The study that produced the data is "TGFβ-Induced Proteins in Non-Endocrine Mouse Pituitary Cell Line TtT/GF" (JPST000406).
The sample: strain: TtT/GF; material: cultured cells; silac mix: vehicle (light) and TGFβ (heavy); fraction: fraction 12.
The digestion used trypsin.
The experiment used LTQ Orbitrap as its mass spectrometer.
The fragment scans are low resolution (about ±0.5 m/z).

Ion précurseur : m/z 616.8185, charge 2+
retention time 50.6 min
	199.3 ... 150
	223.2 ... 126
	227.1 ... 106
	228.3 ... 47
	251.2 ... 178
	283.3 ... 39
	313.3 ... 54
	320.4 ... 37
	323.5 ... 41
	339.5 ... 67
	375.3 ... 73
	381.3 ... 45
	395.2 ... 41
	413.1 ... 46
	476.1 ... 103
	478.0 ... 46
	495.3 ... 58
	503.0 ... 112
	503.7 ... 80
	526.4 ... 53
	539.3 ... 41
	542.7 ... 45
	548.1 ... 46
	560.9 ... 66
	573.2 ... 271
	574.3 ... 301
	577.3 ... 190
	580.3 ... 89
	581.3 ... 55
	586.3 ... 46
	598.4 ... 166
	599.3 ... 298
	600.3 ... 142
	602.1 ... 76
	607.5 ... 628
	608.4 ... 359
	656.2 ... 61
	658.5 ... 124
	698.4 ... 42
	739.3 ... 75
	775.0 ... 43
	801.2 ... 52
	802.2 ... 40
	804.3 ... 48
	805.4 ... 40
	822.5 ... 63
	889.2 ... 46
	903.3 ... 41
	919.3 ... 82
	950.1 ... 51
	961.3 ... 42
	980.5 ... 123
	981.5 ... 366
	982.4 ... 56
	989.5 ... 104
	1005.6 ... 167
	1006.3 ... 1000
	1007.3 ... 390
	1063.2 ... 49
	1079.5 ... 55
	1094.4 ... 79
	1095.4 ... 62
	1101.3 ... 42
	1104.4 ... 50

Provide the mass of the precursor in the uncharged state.
Computed: 1231.622 Da. Method: (m/z − 1.00728) × 2.

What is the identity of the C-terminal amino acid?
Lysine [K].

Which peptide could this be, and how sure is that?
IISDNLTYC[Carbamidomethyl]K[Label:13C(6)] (firm)

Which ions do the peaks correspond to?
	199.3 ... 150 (a2)
	223.2 ... 126 (?)
	227.1 ... 106 (b2)
	228.3 ... 47 (?)
	251.2 ... 178 (?)
	283.3 ... 39 (?)
	313.3 ... 54 (?)
	320.4 ... 37 (?)
	323.5 ... 41 (?)
	339.5 ... 67 (?)
	375.3 ... 73 (?)
	381.3 ... 45 (?)
	395.2 ... 41 (?)
	413.1 ... 46 (?)
	476.1 ... 103 (y3)
	478.0 ... 46 (?)
	495.3 ... 58 (?)
	503.0 ... 112 (?)
	503.7 ... 80 (?)
	526.4 ... 53 (?)
	539.3 ... 41 (?)
	542.7 ... 45 (?)
	548.1 ... 46 (?)
	560.9 ... 66 (?)
	573.2 ... 271 (?)
	574.3 ... 301 (?)
	577.3 ... 190 (y4)
	580.3 ... 89 (?)
	581.3 ... 55 (?)
	586.3 ... 46 (?)
	598.4 ... 166 (?)
	599.3 ... 298 (?)
	600.3 ... 142 (?)
	602.1 ... 76 (?)
	607.5 ... 628 (parent-H2O(2+))
	608.4 ... 359 (?)
	656.2 ... 61 (b6)
	658.5 ... 124 (?)
	698.4 ... 42 (?)
	739.3 ... 75 (b7-H2O)
	775.0 ... 43 (?)
	801.2 ... 52 (?)
	802.2 ... 40 (?)
	804.3 ... 48 (y6)
	805.4 ... 40 (?)
	822.5 ... 63 (?)
	889.2 ... 46 (?)
	903.3 ... 41 (b8-NH3)
	919.3 ... 82 (y7)
	950.1 ... 51 (?)
	961.3 ... 42 (?)
	980.5 ... 123 (?)
	981.5 ... 366 (?)
	982.4 ... 56 (?)
	989.5 ... 104 (y8-NH3)
	1005.6 ... 167 (?)
	1006.3 ... 1000 (y8)
	1007.3 ... 390 (y8 iso1)
	1063.2 ... 49 (?)
	1079.5 ... 55 (?)
	1094.4 ... 79 (?)
	1095.4 ... 62 (?)
	1101.3 ... 42 (?)
	1104.4 ... 50 (?)

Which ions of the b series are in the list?
b2 and b6.